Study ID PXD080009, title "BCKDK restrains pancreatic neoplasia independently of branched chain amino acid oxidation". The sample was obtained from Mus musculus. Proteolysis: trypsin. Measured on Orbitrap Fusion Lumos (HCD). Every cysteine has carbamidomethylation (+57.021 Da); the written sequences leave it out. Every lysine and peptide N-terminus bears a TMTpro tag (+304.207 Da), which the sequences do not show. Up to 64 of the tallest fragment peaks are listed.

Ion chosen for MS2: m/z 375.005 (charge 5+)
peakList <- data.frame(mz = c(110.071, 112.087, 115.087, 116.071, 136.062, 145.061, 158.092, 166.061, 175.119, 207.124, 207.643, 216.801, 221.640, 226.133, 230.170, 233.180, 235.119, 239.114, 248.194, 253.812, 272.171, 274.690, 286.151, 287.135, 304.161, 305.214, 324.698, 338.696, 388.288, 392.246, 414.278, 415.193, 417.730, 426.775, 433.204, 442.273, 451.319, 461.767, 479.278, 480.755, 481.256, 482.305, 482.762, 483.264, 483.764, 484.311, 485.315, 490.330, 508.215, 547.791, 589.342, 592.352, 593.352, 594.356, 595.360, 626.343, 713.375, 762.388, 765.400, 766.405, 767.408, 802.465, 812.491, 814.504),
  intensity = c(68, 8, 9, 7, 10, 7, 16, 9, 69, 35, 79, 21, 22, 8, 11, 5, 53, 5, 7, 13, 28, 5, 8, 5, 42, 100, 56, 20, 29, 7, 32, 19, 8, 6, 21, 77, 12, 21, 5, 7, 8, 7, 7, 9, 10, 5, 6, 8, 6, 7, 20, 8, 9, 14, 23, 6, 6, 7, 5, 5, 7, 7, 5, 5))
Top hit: HPHTGDGKEER
Match confidence: very strong
Modifications: only the fixed ones
Molecular formula: C67[13C]14H129N21[15N]4O25
Calculated monoisotopic mass: 1869.9943 Da
Intensity explained: 48%
Bonds covered: 8 of 10
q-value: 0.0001
Protein match: Death-associated protein 1 (Dap, Q91XC8)
Position in protein: 30-40
Species: Mus musculus
Residues the ladder does not order: P2-H3, G7-K8
Peaks accounted for: 110.071 -> immonium H, 112.087 -> immonium R-NH3, 158.092 -> y1-NH3, 175.119 -> y1, 221.640 -> b1++, 226.133 -> b3+++, 286.151 -> y2-H2O, 287.135 -> y2-NH3, 304.161 -> y2, 305.214 -> tag ion, 338.696 -> b3++, 414.278 -> a1, 415.193 -> y3-H2O, 417.730 -> b5++, 433.204 -> y3, 442.273 -> b1, 461.767 -> y5++, 508.215 -> internal PHTGD, 547.791 -> y7++